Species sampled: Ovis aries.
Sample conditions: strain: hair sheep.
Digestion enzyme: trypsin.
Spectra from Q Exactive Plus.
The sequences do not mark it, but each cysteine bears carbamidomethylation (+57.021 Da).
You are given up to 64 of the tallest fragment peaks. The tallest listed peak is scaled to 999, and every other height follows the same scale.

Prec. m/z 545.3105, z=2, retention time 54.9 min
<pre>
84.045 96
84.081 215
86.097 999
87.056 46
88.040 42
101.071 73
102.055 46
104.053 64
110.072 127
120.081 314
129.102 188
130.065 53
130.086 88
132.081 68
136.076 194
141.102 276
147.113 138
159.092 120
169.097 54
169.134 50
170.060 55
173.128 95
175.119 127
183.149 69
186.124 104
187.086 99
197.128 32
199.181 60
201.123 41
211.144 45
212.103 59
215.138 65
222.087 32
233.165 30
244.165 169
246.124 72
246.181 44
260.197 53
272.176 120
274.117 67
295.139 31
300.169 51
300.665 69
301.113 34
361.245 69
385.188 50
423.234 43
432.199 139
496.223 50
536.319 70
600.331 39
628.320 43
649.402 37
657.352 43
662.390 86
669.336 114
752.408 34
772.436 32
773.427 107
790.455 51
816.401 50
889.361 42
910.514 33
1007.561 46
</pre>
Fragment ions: 147.11 -> y1 +K; 260.20 -> y2 +I; 361.25 -> y3 +T; 662.39 -> y6 +GML; 790.46 -> y7 +Q; 300.17 -> b2 +IW; 129.10 -> y1-H2O; 130.09 -> y1-NH3; 772.44 -> y7-H2O; 773.43 -> y7-NH3; 272.18 -> a2; 84.05 -> imm Q-NH3; 84.08 -> imm K-NH3; 86.10 -> imm L/I; 101.07 -> imm Q; 104.05 -> imm M; 159.09 -> imm W
Rank 1: IWQGMLTIK
Match confidence: confident, 98%
Other possibilities: -
Modifications: none | Chemical formula: C51H84N12O12S | Monoisotopic mass: 1088.6052 Da | Explained intensity: 42% | Cleavages seen: 5 of 8 | Residues whose order the peaks leave open: I1-W2, G4-L6